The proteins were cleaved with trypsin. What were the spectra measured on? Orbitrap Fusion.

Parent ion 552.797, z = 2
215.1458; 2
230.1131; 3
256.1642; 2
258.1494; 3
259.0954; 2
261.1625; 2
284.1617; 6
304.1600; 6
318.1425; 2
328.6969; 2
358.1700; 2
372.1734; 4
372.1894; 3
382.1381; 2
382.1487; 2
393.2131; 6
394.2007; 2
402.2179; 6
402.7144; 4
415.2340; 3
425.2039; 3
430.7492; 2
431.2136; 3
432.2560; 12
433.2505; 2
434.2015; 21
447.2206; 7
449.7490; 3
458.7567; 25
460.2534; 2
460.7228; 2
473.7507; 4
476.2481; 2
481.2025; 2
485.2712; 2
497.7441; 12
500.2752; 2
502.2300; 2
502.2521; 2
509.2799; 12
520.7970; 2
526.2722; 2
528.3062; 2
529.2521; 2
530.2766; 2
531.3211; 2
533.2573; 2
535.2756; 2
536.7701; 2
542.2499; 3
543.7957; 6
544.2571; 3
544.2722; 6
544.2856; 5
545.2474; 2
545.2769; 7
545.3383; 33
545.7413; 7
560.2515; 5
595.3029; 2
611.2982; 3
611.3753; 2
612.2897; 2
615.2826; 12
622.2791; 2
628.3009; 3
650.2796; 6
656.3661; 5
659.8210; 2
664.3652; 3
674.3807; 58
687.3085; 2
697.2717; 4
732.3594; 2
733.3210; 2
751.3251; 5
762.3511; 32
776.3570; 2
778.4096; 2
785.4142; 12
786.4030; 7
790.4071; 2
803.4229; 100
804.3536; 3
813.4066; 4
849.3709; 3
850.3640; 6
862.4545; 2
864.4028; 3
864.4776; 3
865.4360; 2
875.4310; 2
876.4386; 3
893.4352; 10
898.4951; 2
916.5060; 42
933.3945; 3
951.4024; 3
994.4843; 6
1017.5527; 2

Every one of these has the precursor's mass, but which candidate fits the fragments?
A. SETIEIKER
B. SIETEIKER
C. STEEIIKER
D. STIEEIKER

Answer: D
How many b and y ions match? 8 for A, 8 for B, 8 for C and 12 for D.

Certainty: 0.99
Ion assignments: 803.4229 y6, 674.3807 y5, 916.5060 y7, 545.3383 y4, 458.7567 y7++, 432.2560 y3, 509.2799 y8++, 785.4142 y6-H2O, 786.4030 y6-NH3, 402.2179 y6++, 304.1600 y2, 543.7957 prec-H2O++, 393.2131 y6-H2O++, 284.1617 b3-H2O, 544.2856 prec-NH3++, 656.3661 y5-H2O, 560.2515 b5, 372.1734 internal-IEE, 431.2136 b4, 449.7490 y7-H2O++, 500.2752 y8-H2O++, 528.3062 y4-NH3, 898.4951 y7-H2O, 1017.5527 y8